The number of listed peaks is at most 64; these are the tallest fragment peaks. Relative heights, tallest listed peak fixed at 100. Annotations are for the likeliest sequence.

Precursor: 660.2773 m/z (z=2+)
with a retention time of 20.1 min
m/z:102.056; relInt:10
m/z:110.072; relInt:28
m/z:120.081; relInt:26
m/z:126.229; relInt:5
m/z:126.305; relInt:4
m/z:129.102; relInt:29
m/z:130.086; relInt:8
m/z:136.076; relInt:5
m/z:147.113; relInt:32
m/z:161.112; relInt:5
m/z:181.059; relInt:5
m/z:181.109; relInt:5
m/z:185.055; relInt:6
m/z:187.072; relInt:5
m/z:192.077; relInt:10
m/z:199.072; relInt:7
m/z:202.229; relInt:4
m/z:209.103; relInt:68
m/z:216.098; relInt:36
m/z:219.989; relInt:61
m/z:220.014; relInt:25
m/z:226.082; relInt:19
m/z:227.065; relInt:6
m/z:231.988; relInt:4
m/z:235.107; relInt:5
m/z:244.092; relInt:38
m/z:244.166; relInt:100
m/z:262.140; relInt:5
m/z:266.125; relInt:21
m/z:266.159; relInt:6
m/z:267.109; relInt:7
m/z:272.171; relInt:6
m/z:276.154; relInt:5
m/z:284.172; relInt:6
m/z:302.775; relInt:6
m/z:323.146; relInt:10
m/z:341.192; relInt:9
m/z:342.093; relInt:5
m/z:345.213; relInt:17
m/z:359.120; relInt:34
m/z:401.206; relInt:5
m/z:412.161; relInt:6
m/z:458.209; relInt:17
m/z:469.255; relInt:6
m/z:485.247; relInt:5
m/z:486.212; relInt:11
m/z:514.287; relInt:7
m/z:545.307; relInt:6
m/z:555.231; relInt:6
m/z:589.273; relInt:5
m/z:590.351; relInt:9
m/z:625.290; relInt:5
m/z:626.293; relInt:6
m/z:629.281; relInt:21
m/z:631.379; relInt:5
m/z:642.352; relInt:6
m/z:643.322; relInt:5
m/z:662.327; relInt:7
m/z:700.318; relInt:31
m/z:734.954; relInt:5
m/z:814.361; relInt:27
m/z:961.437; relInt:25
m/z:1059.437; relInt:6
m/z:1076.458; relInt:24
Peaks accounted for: 147.113 is y1 | 284.172 is y2 | 341.192 is y3 | 469.255 is y4 | 629.281 is y5 | 700.318 is y6 | 814.361 is y7 | 961.437 is y8 | 1076.458 is y9 | 244.092 is b2 | 359.120 is b3 | 129.102 is y1-H2O | 130.086 is y1-NH3 | 266.159 is y2-H2O | 1059.437 is y9-NH3 | 226.082 is b2-H2O | 227.065 is b2-NH3 | 342.093 is b3-NH3 | 216.098 is a2 | 323.146 is internal-QGH | 102.056 is imm(E) | 110.072 is imm(H) | 120.081 is imm(F)
Assignment: NEDFNAC[+57.0215]QGHK (confident)
Mods: carbamidomethylation on C7
Theoretical neutral mass: 1318.5360 Da
Mass error: +3.0 ppm
Explained intensity: 47%
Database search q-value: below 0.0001
Source protein: Tubulin tyrosine ligase-like 4B, isoform B (TTLL4B, Q9VQV6)
Order taken from the database: N1-E2

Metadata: The sample was sourced from Drosophila melanogaster. Sample details: material: flight muscle. Proteins were proteolysed with trypsin. Mass spectrometer: Q Exactive HF. Fragmentation method: HCD.